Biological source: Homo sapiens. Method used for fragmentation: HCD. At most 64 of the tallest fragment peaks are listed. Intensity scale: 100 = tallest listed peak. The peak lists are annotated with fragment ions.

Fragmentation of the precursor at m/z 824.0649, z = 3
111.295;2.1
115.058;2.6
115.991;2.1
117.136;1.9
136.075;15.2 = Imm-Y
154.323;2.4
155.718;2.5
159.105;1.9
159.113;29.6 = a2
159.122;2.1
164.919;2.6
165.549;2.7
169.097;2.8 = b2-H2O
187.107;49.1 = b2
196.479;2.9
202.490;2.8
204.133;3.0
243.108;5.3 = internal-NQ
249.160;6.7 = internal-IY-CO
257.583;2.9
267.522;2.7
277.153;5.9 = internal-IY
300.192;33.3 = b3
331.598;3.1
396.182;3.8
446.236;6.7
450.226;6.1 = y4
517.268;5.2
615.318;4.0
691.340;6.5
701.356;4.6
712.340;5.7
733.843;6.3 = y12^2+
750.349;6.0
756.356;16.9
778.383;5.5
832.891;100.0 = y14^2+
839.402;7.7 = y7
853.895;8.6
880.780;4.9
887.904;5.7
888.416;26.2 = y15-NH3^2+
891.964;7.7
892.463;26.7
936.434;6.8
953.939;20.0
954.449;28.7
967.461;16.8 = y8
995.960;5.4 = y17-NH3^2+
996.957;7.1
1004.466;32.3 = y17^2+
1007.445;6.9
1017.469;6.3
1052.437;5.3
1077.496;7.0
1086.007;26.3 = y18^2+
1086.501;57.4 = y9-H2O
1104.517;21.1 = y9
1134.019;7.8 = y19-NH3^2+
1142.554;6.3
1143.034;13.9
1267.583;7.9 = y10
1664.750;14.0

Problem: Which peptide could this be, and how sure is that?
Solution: SVIYTNQPTAQYHQQFNTSSR
Match probability: 0.99

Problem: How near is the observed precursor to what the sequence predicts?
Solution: The error is +2.3 ppm relative to the theoretical m/z of 824.0630.